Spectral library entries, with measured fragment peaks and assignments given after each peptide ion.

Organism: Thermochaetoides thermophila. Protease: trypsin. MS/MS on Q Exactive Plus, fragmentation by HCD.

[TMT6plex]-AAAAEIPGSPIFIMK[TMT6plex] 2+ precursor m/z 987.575
109.786 2
110.071 3
120.080 5 = F immonium
135.523 2
136.075 3
155.081 2 = int PG
159.091 2
173.468 15
175.118 3
183.149 3 = int IP-CO
211.143 4 = int IP
224.102 2 = int PGS-H2O
230.170 32 = cleaved tag
242.113 4 = int PGS
248.180 10
273.212 6 = a1
301.206 13 = b1
344.249 4 = a2
372.243 17 = b2
376.275 21 = y1
415.285 4 = a3
424.254 2
443.280 23 = b3
452.249 5 = int PGSPI
473.325 3
486.322 3 = a4
507.315 21 = y2
509.313 2
514.317 21 = b4
599.319 3 = int PGSPIF
615.364 11 = a5
620.400 10 = y3
643.360 100 = b5
712.404 3
728.450 9 = a6
756.444 59 = b6
767.468 12 = y4
783.458 3
804.917 3
844.448 2
910.513 2 = b8
926.479 2
961.495 2
977.605 14 = y6
978.606 19
979.072 4 = parent-NH3(2+)
997.550 7 = b9
998.553 8 = b9 isotope
1062.584 3
1064.617 5
1065.635 4
1121.662 2 = y8
1122.660 4
1208.686 2
1218.709 35 = y9
1219.712 71
1331.793 2 = y10
1332.798 8
1355.744 4
1461.850 5
1468.844 2
1532.865 3
1603.910 2
1931.582 2
Reliability: very high, 99%

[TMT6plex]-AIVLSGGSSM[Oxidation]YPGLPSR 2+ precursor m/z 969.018
104.113 2
104.168 2
110.071 2
136.075 2 = Y immonium
173.461 3
173.470 14
175.118 6 = y1
230.169 17 = cleaved tag
248.180 4
273.211 5 = a1
301.206 15 = b1
342.175 3 = y3-NH3
359.203 5 = y3
376.275 4
386.294 4 = a2
414.290 22 = b2
457.230 2
485.365 3 = a3
513.358 18 = b3
558.311 3
609.339 2 = y6-NH3
624.346 3
626.362 8 = y6
626.443 11 = b4
633.819 2
713.476 6 = b5
715.352 7
729.351 4
770.498 2 = b6
789.425 2 = y7
804.375 2
827.520 2 = b7
831.346 3
846.448 2
872.461 2 = y8-CH4SO
928.018 5
936.520 6
937.021 100 = parent-CH4SO(2+)
959.912 2
960.023 2 = parent-H2O(2+)
960.510 2 = parent-NH3(2+)
961.510 4
1001.580 3 = b9
1084.611 2
1099.608 2
1133.485 3
1160.569 6 = y12-CH4SO
1193.669 4
1247.580 11
1248.605 5
1311.610 3 = y13
1312.594 2
1360.682 11 = y14-CH4SO
1424.687 3 = y14
1459.757 8 = y15-CH4SO
1523.743 3 = y15
1524.767 3
1572.846 3 = y16-CH4SO
1636.837 2 = y16
1715.904 4
1717.911 3
1718.895 6
1780.910 2
1931.035 2
Reliability: very high, 99%

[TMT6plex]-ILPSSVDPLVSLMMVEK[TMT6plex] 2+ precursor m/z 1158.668
173.149 4
173.467 21
183.149 3 = int LP-CO
211.144 3 = int LP
230.170 63 = cleaved tag
248.180 2
254.112 2
310.212 3 = int PLV
315.258 31 = a1
326.170 3 = int DPL
342.268 8
343.253 84 = b1
376.274 28 = y1
379.233 4
397.244 3 = int PLVS
412.346 3
425.238 3 = int VDPL
428.341 12 = a2
456.337 100 = b2
486.218 11 = int PSSVD
505.317 24 = y2
519.803 7
553.390 3 = b3
576.345 3
599.302 7
604.385 17 = y3
612.427 3 = a4
625.882 3
640.423 8 = b4
641.366 3 = int PLVSLM
660.391 3
696.355 3
699.454 6 = a5
727.453 17 = b5
735.425 18 = y4
772.409 2
795.423 4
798.527 7 = a6
808.510 3 = b6-H2O
826.522 13 = b6
866.465 23 = y5
931.004 5 = y15(2+)
941.548 79 = b7
979.546 8 = y6
987.544 4 = y16(2+)
1066.581 31 = y7
1149.664 9 = parent-H2O(2+)
1151.681 8 = b9
1165.647 13 = y8
1250.760 8 = b10
1279.732 3
1320.776 3
1337.779 4 = b11
1375.785 58 = y10
1450.864 3 = b12
1451.869 3 = b12 isotope
1490.807 13 = y11
1581.911 5 = b13
1589.879 3 = y12
1590.883 4 = y12 isotope
1676.912 2 = y13
1860.999 6 = y15
1861.998 11 = y15 isotope
1931.501 3
Reliability: very high, 99%

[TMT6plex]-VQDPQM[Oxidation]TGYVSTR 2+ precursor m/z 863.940
121.282 1
173.460 2
173.470 10
175.119 3 = y1
176.159 2
230.169 17 = cleaved tag
248.180 4
259.139 2 = y2-NH3
301.242 13 = a1
329.237 18 = b1
346.169 2 = y3-NH3
347.179 2
363.197 2 = y3
392.223 1
443.280 5
457.297 6 = b2
472.739 1
486.322 3
500.338 3
510.764 2
514.318 5
544.328 2 = a3
572.322 50 = b3
600.365 1
628.362 9
629.345 6
634.386 2
646.370 4
669.371 1 = b4
672.386 2
682.351 4 = y6
769.438 5 = a5
783.396 3 = y7
789.406 4
791.366 4
796.415 2
797.431 4 = b5
802.433 2
809.919 3
822.928 2
823.429 5
823.919 2
831.934 100 = parent-CH4SO(2+)
846.425 6
847.411 8
849.458 1
849.792 2
854.926 2 = parent-H2O(2+)
856.421 4
1047.522 2
1074.525 1
1091.545 46 = y10-CH4SO
1092.409 1
1147.592 1
1155.543 10 = y10
1201.600 1 = b9-CH4SO
1206.564 3 = y11-CH4SO
1334.635 4 = y12-CH4SO
1398.619 1 = y12
1505.733 5
1507.741 7
1510.761 1
1571.747 2
1572.748 2
Reliability: high, 90%